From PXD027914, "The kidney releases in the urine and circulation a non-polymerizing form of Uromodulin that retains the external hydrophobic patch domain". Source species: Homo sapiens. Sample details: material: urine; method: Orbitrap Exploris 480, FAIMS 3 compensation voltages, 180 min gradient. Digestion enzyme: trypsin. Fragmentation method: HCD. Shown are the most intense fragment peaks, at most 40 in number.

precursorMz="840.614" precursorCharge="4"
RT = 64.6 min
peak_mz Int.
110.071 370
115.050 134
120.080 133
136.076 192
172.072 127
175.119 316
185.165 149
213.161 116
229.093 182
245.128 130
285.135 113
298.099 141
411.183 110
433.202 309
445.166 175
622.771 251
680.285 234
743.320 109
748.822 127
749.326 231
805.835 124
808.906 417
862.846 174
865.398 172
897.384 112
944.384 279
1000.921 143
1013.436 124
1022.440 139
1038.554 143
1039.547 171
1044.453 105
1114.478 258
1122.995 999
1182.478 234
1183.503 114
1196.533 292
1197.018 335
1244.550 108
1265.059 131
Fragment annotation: 175.119 [y1]; 865.398 [y7]; 433.202 [y7(2+)]; 1244.550 [y10]; 622.771 [y10(2+)]; 680.285 [y11(2+)]; 748.822 [y12(2+)]; 805.835 [y13(2+)]; 862.846 [y14(2+)]; 944.384 [y15(2+)]; 1000.921 [y16(2+)]; 1122.995 [y18(2+)]; 1196.533 [y19(2+)]; 1265.059 [y20(2+)]; 1044.453 [y26(3+)]; 115.050 [b2]; 229.093 [b3]; 1114.478 [y18-17(2+)]; 172.072 [int(GN)]; 245.128 [int(FP)]; 285.135 [int(HF)]; 298.099 [int(C[Carbamidomethyl]H)]; 411.183 [int(LC[Carbamidomethyl]H)]; 445.166 [int(C[Carbamidomethyl]HF)]; 110.071 [H immonium]; 120.080 [F immonium]; 136.076 [Y immonium]
First choice: GGNSNGALC[Carbamidomethyl]HFPFLYNNHN[Deamidated]YTDC[Carbamidomethyl]TSEGRR
Assignment confidence: 98%
Runners-up: none found
PTMs: carbamidomethylation on C9, deamidation on N19 and carbamidomethylation on C23 | Calculated mass: 3358.4269 Da | Bonds covered: 14 of 28 | From protein: Fibronectin (FN1, P02751)